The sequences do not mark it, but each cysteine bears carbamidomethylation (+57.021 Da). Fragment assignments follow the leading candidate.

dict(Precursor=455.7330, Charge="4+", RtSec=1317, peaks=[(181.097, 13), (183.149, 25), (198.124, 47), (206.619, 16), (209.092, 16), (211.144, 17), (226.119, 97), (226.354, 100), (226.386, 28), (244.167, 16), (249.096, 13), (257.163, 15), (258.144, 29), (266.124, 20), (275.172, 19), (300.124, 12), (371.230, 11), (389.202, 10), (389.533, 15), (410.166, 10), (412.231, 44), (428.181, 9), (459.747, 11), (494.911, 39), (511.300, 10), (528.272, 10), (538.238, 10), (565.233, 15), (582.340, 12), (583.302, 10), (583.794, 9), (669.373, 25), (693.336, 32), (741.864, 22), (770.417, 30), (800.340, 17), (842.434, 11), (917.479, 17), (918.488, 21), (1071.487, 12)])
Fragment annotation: 275.17 y2, 412.23 y3, 206.62 y3^2, 511.30 y4, 582.34 y5, 669.37 y6, 770.42 y7, 917.48 y8, 211.14 b2, 257.16 y2-18, 258.14 y2-17, 183.15 a2, 428.18 internal QPSD
Proposed peptides:
- LPQPSDQHFTSAVHQK	99%
Modified residues: none; Intensity explained: 30%; Backbone bonds with an ion: 8 of 15; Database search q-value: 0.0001; Organism: Homo sapiens; Precursor neutral mass: 1818.903 Da

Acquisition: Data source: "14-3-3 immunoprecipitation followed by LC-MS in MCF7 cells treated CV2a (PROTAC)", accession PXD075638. The sample derives from Homo sapiens. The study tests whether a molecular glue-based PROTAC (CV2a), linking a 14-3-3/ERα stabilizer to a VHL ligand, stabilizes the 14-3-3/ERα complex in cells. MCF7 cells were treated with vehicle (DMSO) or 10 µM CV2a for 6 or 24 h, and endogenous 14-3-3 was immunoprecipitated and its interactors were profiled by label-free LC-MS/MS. Conditions of this sample: strain: MCF7; material: cells; extract: pan-14-3-3 immunoprecipitation. Digestion protease: trypsin. MS instrument: Orbitrap Exploris 480 | fragmentation: HCD.